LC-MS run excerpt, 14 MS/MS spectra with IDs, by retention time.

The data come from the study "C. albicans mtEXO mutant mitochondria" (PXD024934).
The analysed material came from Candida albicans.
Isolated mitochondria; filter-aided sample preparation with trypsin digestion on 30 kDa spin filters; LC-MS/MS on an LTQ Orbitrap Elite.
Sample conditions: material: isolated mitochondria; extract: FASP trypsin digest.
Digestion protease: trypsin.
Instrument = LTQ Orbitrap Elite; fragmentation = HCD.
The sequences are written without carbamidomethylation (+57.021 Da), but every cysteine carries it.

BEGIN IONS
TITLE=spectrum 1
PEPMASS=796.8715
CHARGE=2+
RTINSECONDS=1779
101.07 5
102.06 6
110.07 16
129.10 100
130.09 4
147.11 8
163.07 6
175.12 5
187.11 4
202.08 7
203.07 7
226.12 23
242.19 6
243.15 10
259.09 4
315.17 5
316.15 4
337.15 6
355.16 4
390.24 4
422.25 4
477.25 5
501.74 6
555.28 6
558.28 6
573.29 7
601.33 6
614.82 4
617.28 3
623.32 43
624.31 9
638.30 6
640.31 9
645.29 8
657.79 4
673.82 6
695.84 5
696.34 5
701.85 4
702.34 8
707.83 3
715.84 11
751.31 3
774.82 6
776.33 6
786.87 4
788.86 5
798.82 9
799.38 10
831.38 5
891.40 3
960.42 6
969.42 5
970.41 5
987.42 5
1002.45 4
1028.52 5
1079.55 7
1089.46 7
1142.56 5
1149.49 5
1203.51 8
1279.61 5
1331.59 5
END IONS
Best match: SDIKEEEEENKVSG (confidence 99%)
Bonds covered: 11 of 13 | Order taken from the database: S1-D2, S13-G14
What each peak is:
102.06: imm. E
163.07: y2
203.07: b2
316.15: b3
390.24: y4
555.28: b5-H2O
573.29: b5
657.79: b11-NH3^2
695.84: y12^2
696.34: y12^2+i
702.34: b6
715.84: b12^2
831.38: b7
891.40: y8
960.42: b8
1002.45: y9-H2O
1089.46: b9
1149.49: y10
1203.51: b10
1331.59: b11

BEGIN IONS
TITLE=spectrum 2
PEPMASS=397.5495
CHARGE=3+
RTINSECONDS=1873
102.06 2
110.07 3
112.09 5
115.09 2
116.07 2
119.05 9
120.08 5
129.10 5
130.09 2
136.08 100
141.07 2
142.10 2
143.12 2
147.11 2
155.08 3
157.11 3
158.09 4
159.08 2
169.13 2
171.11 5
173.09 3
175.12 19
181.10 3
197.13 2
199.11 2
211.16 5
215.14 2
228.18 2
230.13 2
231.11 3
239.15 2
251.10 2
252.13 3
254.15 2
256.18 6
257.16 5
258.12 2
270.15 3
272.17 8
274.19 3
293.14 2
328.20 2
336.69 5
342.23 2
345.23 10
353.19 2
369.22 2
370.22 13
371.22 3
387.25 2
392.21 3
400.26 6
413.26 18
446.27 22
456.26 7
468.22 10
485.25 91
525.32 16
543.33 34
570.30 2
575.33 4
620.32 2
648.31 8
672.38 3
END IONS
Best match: RVNDYPTAVR (confidence 99%)
Bonds covered: 8 of 9 | Order taken from the database: R1-V2
What each peak is:
112.09: imm. R-NH3
136.08: imm. Y
143.12: internal AV-CO
155.08: internal TA-H2O
157.11: y1-H2O
158.09: y1-NH3
171.11: internal AV
173.09: internal TA
175.12: y1
181.10: internal PT-H2O
199.11: internal PT
228.18: a2
239.15: b2-NH3
252.13: internal PTA-H2O
256.18: b2
257.16: y2-NH3
270.15: internal PTA
272.17: y5^2
274.19: y2
328.20: y3-NH3
342.23: a3
345.23: y3
353.19: b3-NH3
369.22: internal PTAV
370.22: b3
446.27: y4
468.22: b4-NH3
485.25: b4
525.32: y5-H2O
543.33: y5
620.32: a5
648.31: b5

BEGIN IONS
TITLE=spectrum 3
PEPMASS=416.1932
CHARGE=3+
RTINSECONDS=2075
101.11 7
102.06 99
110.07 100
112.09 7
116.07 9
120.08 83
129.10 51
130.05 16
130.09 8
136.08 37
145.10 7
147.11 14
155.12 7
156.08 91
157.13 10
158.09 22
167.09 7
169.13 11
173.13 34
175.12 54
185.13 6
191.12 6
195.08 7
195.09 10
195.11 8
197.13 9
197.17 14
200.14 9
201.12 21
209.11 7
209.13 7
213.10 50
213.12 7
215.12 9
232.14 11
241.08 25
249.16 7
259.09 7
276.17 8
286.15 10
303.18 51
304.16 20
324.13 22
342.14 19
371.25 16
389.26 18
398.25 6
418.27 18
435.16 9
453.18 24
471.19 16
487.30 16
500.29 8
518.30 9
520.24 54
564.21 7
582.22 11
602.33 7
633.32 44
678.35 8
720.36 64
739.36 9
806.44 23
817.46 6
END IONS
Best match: KFLEEEEEGH (confidence 99%)
Bonds covered: 7 of 9 | Order taken from the database: K1-F2
What each peak is:
101.11: a1
102.06: imm. E
110.07: imm. H
120.08: imm. F
156.08: y1
195.09: y2-H2O
213.10: y2
276.17: b2
324.13: y3-H2O
342.14: y3
371.25: b3-H2O
389.26: b3
453.18: y4-H2O
471.19: y4
500.29: b4-H2O
518.30: b4
582.22: y5-H2O

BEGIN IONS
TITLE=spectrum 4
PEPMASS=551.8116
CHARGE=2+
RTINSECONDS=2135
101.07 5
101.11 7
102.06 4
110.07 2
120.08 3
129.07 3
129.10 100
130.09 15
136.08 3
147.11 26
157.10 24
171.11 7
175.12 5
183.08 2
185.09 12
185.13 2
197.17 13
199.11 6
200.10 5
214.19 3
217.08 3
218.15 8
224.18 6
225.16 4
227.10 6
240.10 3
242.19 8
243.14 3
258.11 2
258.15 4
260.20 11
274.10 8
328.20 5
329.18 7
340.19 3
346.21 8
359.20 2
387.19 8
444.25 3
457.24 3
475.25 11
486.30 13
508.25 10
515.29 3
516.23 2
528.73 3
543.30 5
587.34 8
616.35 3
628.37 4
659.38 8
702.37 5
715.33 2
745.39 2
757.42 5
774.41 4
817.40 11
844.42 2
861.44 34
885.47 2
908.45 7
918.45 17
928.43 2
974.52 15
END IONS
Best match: KLSDAIEQAK (confidence 99%)
Bonds covered: 9 of 9 | Order taken from the database: none
What each peak is:
101.07: imm. Q
101.11: a1
102.06: imm. E
129.10: y1-H2O
130.09: y1-NH3
147.11: y1
214.19: a2
218.15: y2
224.18: b2-H2O
225.16: b2-NH3
242.19: b2
258.15: b5^2
274.10: internal SDA
328.20: y3-H2O
329.18: y3-NH3
346.21: y3
387.19: internal LSDA
444.25: b4
457.24: y4-H2O
475.25: y4
515.29: b5
543.30: precursor-NH3^2
628.37: b6
659.38: y6
757.42: b7
774.41: y7
861.44: y8
885.47: b8
974.52: y9
Further peaks fit a co-eluting peptide: SPTDDTPEIK/2 at m/z 551.77, with b2 185.09, y2 260.20, y4 486.30, y5 587.34, y6 702.37, y7 817.40, y8 918.45

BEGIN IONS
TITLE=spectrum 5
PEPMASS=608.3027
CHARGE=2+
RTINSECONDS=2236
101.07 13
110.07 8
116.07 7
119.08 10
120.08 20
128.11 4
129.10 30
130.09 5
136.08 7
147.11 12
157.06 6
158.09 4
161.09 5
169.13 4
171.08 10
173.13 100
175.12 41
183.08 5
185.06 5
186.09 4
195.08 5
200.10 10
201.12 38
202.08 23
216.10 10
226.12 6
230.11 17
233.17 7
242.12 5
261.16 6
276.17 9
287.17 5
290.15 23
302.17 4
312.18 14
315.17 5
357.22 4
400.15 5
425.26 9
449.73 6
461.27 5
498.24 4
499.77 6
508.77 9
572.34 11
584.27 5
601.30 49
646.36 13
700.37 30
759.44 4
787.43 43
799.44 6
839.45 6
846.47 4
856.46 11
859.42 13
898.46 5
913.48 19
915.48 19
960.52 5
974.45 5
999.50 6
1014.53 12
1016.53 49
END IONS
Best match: SNTGGVVPVDDR (confidence 99%)
Bonds covered: 8 of 11 | Order taken from the database: S1-N2, P8-D10
What each peak is:
158.09: y1-NH3
175.12: y1
185.06: b2-NH3
202.08: b2
216.10: internal TGG
290.15: y2
315.17: internal TGGV
400.15: b5-NH3
498.24: b6-H2O
584.27: y5-NH3
601.30: y5
700.37: y6
799.44: y7
856.46: y8
913.48: y9
1014.53: y10
Further peaks fit a co-eluting peptide: TVTQSQFIHR/2 at m/z 608.83, with b2 201.12, b3 302.17, y2 312.18, y3 425.26, y4 572.34, y6 787.43, y7 915.48, y8 1016.53

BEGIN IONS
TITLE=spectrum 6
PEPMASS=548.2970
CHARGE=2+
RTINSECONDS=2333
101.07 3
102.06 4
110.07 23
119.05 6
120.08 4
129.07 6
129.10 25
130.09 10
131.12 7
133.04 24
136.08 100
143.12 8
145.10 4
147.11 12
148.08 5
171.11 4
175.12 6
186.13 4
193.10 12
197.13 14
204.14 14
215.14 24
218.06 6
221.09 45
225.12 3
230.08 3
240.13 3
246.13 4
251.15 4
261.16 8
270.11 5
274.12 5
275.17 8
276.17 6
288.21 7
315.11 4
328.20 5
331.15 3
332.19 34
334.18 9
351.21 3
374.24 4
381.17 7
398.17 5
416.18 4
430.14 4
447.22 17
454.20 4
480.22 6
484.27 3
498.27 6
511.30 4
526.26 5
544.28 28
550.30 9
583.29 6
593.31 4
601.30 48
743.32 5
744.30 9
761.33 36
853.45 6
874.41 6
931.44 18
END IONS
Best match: EINDLHINK (confidence 90%)
Bonds covered: 5 of 8 | Order taken from the database: E1-I2, N3-L5
What each peak is:
102.06: a1
110.07: imm. H
129.10: y1-H2O
130.09: y1-NH3
147.11: y1
215.14: a2
225.12: b2-H2O
261.16: y2
374.24: y3
454.20: b4-H2O
511.30: y4
853.45: y7

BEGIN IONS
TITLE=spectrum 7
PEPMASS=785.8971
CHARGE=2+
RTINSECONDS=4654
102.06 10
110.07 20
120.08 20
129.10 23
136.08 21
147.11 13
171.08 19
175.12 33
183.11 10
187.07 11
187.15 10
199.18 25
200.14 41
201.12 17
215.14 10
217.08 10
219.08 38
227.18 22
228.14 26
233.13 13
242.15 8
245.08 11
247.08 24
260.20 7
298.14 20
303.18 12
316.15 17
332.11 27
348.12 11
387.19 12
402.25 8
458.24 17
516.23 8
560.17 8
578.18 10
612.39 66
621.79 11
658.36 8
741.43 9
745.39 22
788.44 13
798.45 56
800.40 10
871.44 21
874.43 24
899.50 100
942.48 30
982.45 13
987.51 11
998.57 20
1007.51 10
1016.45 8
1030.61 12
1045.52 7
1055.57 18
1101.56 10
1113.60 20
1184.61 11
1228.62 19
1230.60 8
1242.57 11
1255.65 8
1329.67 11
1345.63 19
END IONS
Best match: DSLAELAANSSHLSR (confidence 99%)
Bonds covered: 7 of 14 | Order taken from the database: D1-L3, N9-S14
What each peak is:
102.06: imm. E
110.07: imm. H
175.12: y1
298.14: b3-H2O
316.15: b3
387.19: b4
516.23: b5
800.40: y7
871.44: y8
942.48: y9
1055.57: y10
1184.61: y11
1255.65: y12

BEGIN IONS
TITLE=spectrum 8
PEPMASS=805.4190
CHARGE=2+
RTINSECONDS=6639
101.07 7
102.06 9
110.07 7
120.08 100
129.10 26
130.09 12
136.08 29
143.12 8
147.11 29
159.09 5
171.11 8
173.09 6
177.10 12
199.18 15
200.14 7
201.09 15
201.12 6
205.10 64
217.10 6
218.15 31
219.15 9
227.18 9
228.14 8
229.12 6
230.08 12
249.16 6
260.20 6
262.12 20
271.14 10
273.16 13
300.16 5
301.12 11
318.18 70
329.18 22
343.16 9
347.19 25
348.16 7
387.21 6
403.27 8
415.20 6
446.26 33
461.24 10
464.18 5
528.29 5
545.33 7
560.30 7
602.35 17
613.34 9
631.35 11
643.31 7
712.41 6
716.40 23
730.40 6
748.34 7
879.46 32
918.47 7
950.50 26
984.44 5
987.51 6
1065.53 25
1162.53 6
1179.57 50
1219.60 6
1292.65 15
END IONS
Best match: FGLLNDAYNGVVEAK (confidence 99%)
Bonds covered: 13 of 14 | Order taken from the database: F1-G2
What each peak is:
102.06: imm. E
120.08: imm. F
129.10: y1-H2O
130.09: y1-NH3
136.08: imm. Y
143.12: internal GL-CO
147.11: y1
171.11: internal GL
173.09: internal EA-CO
177.10: a2
199.18: internal LL-CO
200.14: y2-H2O
201.09: internal EA
201.12: y2-NH3
205.10: b2
218.15: y2
227.18: internal LL
228.14: internal LN
229.12: internal VE
230.08: internal ND
271.14: internal NGV
300.16: internal VEA
301.12: internal NDA
318.18: b3
329.18: y3-H2O
343.16: internal LND
347.19: y3
446.26: y4
464.18: internal NDAY
528.29: b5-NH3
545.33: y5
602.35: y6
643.31: b6-NH3
716.40: y7
879.46: y8
950.50: y9
1065.53: y10
1179.57: y11
1292.65: y12

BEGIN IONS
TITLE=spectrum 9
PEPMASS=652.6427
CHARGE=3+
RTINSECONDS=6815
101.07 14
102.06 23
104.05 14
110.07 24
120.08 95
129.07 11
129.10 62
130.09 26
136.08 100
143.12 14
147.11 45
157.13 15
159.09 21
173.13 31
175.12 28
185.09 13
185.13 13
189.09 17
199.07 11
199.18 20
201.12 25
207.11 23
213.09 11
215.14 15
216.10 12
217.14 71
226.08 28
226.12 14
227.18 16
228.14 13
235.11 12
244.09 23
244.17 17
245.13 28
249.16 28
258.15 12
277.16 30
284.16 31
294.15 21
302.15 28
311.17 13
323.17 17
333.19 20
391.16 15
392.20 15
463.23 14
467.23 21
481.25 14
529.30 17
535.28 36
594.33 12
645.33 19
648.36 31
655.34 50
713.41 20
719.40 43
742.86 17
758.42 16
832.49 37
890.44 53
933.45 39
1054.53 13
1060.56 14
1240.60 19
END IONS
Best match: ENLDPFGEYSDDKLWK (confidence 90%)
Bonds covered: 6 of 15 | Order taken from the database: E1-N2, L3-D4, P5-F6, G7-E8, Y9-L14
What each peak is:
102.06: a1
120.08: imm. F
129.10: y1-H2O
130.09: y1-NH3
136.08: imm. Y
147.11: y1
159.09: imm. W
216.10: a2
226.08: b2-H2O
244.09: b2
333.19: y2
742.86: y12^2
1054.53: y8
1240.60: y10

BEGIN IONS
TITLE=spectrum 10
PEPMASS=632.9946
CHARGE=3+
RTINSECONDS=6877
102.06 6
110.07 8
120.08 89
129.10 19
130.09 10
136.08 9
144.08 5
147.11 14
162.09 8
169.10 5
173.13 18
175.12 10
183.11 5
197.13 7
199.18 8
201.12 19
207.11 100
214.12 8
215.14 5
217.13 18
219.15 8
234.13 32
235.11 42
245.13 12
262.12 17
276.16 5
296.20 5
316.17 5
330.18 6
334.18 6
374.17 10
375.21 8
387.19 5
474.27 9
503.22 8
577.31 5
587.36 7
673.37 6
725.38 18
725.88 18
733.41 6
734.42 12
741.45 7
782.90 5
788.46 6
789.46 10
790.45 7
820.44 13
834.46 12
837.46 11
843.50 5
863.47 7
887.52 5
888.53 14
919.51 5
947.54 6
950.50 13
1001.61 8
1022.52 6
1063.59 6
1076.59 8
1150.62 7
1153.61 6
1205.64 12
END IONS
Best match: SFVNPFEELTVTKEEK (confidence 99%)
Bonds covered: 10 of 15 | Order taken from the database: S1-F2, P5-F6, V11-E14
What each peak is:
102.06: imm. E
120.08: imm. F
129.10: y1-H2O
130.09: y1-NH3
147.11: y1
173.13: internal TV-CO
183.11: internal TV-H2O
197.13: internal LT-H2O
201.12: internal TV
207.11: a2
214.12: internal VN
215.14: internal LT
217.13: internal PF-CO
235.11: b2
245.13: internal PF
276.16: y2
316.17: b3-H2O
334.18: b3
374.17: internal PFE
387.19: y3-H2O
474.27: y8^2
503.22: internal PFEE
725.38: y12^2
725.88: y12^2+i
733.41: y6
834.46: y7
947.54: y8
1076.59: y9
1205.64: y10

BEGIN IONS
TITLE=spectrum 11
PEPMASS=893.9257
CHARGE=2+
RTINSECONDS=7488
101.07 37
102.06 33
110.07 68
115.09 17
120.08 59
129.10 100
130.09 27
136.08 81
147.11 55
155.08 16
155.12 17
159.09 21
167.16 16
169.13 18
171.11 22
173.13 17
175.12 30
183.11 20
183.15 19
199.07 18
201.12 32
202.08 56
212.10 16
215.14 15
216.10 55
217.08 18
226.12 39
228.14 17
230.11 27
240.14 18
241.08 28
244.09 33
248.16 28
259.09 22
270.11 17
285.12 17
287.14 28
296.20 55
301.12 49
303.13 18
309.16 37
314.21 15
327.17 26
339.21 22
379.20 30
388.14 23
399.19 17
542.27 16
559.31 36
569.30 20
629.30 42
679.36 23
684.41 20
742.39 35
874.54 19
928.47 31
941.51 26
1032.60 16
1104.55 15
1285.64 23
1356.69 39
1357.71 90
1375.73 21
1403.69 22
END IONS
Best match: SNTQADELWLSYMTK (confidence 99%)
Bonds covered: 9 of 14 | Order taken from the database: S1-N2, Q4-L8
What each peak is:
101.07: imm. Q
102.06: imm. E
129.10: y1-H2O
130.09: y1-NH3
136.08: imm. Y
147.11: y1
159.09: imm. W
202.08: b2
248.16: y2
285.12: b3-H2O
303.13: b3
379.20: y3
542.27: y4
629.30: y5
742.39: y6
928.47: y7

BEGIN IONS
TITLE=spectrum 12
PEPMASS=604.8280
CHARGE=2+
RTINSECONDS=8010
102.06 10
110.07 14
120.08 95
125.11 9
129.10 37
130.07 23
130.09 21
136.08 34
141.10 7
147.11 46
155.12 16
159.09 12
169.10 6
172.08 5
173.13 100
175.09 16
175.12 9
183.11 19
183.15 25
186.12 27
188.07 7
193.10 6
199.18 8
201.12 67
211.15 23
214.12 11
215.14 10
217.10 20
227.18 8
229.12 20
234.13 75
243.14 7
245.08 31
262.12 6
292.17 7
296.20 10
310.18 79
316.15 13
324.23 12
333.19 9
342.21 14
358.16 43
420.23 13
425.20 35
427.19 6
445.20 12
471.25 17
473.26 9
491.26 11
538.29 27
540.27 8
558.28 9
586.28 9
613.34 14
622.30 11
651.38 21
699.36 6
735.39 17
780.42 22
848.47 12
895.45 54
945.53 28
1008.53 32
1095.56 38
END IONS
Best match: LSLDELLDYK (confidence 99%)
Bonds covered: 9 of 9 | Order taken from the database: none
What each peak is:
102.06: imm. E
129.10: y1-H2O
130.09: y1-NH3
136.08: imm. Y
147.11: y1
173.13: a2
183.11: b2-H2O
199.18: internal LL-CO
201.12: b2
215.14: internal EL-CO
227.18: internal LL
229.12: internal LD
243.14: internal EL
245.08: internal DE
292.17: y2-H2O
296.20: b3-H2O
310.18: y2
316.15: internal SLD
342.21: internal LLD
358.16: internal LDE
425.20: y3
445.20: internal SLDE
471.25: internal LDEL
538.29: y4
540.27: b5-H2O
558.28: b5
651.38: y5
780.42: y6
895.45: y7
1008.53: y8
1095.56: y9

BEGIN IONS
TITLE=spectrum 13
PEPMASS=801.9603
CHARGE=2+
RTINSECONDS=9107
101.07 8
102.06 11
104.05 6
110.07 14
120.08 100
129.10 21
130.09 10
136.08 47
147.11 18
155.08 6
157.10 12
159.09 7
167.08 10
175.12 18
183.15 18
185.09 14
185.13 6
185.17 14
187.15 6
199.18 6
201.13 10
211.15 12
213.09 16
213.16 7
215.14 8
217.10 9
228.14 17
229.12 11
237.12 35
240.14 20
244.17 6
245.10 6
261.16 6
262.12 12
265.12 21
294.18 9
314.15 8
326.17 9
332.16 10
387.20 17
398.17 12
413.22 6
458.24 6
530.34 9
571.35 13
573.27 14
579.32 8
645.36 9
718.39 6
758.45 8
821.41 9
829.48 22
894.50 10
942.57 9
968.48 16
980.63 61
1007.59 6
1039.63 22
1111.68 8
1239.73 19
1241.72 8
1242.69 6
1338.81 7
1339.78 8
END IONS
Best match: TYVGAMPGLLIQALR (confidence 90%)
Bonds covered: 5 of 14 | Order taken from the database: T1-Y2, G4-A5, P7-L14
What each peak is:
101.07: imm. Q
104.05: imm. M
136.08: imm. Y
175.12: y1
228.14: internal VGA
237.12: a2
265.12: b2
980.63: y9
1111.68: y10
1239.73: y12
1338.81: y13
Further peaks fit a co-eluting peptide: KASYEELFPDANPLALDLLER/3 at m/z 802.09, with y4 530.34, y5 645.36, y6 758.45, b7 821.41, y7 829.48, y8 942.57, b8 968.48, y9 1039.63

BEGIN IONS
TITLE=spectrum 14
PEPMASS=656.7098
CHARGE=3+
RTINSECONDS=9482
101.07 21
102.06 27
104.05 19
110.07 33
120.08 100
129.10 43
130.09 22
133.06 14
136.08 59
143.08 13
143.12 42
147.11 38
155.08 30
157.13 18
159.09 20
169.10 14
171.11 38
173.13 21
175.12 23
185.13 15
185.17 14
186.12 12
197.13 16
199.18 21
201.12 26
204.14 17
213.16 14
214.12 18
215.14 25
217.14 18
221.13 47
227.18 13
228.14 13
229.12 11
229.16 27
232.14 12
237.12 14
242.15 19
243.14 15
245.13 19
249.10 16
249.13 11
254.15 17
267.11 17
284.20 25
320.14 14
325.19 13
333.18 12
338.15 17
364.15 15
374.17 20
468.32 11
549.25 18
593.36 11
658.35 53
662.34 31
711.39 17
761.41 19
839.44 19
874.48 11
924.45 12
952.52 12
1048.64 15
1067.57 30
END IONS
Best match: AVLLAPGVPFEIVLTDEGK (confidence 99%)
Bonds covered: 10 of 18 | Order taken from the database: A1-V2, L4-A5, P6-E11, T15-D16
What each peak is:
102.06: imm. E
120.08: imm. F
129.10: y1-H2O
130.09: y1-NH3
143.12: a2
147.11: y1
171.11: b2
186.12: y2-H2O
204.14: y2
254.15: internal PGV
284.20: b3
325.19: internal APGV
333.18: y3
374.17: internal PFE
468.32: b5
549.25: y5
662.34: y6
761.41: y7
874.48: y8